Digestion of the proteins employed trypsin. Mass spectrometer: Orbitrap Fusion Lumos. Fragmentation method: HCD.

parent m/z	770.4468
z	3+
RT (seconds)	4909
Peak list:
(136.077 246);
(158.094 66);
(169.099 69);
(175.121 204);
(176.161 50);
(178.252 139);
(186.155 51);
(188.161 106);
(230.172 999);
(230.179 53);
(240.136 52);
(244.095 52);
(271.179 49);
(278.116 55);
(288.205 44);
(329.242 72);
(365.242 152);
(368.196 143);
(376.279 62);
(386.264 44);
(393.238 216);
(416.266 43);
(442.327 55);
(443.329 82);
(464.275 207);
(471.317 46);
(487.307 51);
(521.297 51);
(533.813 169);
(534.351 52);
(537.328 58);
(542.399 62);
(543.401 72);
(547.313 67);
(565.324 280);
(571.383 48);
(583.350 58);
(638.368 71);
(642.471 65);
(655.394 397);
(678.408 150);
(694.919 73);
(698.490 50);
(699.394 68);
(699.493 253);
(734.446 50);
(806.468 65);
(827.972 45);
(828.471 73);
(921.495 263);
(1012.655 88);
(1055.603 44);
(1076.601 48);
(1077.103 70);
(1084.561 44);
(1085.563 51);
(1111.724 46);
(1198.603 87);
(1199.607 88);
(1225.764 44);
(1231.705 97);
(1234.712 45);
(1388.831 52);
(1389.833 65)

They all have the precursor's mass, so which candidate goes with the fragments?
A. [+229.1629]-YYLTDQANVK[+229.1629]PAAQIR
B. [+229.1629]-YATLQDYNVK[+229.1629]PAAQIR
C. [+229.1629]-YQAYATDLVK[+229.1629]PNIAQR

Option B. Matches (b and y ions) = 12 for A, 19 for B and 5 for C.

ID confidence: confident, 99%
Labelled peaks:
| m/z | ion |
|---|---|
| 136.077 | immonium Y |
| 158.094 | y1-NH3 |
| 169.099 | internal-PA |
| 175.121 | y1 |
| 230.172 | intact tag |
| 240.136 | internal-PAA |
| 244.095 | internal-QD |
| 271.179 | y2-NH3 |
| 278.116 | internal-YN |
| 288.205 | y2 |
| 365.242 | a1 |
| 368.196 | internal-PAAQ |
| 393.238 | b1 |
| 416.266 | y3 |
| 464.275 | b2 |
| 487.307 | y4 |
| 537.328 | a3 |
| 547.313 | b3-H2O |
| 565.324 | b3 |
| 571.383 | internal-NVK[+229.1629] |
| 638.368 | y6-NH3 |
| 655.394 | y6 |
| 678.408 | b4 |
| 694.919 | y10++ |
| 734.446 | internal-YNVK[+229.1629] |
| 806.468 | b5 |
| 827.972 | b10++ |
| 828.471 | b10++ iso1 |
| 921.495 | b6 |
| 1012.655 | y7 |
| 1084.561 | b7 |
| 1085.563 | b7 iso1 |
| 1111.724 | y8 |
| 1198.603 | b8 |
| 1199.607 | b8 iso1 |
| 1225.764 | y9 |
| 1388.831 | y10 |
| 1389.833 | y10 iso1 |